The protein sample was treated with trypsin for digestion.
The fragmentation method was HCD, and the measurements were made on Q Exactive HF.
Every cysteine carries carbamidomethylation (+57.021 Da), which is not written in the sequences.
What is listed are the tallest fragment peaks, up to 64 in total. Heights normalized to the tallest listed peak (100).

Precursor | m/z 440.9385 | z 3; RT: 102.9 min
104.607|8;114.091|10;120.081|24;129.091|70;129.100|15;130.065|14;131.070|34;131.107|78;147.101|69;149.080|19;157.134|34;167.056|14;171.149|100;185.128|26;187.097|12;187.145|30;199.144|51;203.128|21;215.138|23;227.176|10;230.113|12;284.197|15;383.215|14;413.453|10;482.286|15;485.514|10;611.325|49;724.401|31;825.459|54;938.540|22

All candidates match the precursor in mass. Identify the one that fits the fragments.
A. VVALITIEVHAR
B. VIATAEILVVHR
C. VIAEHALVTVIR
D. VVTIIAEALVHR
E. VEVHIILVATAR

Choose A, VVALITIEVHAR.

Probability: 99%
Fragment annotation:
a2 171.149
b2 199.144
internal VAL 284.197
y3 383.215
y4 482.286
y5 611.325
y7 825.459
y8 938.540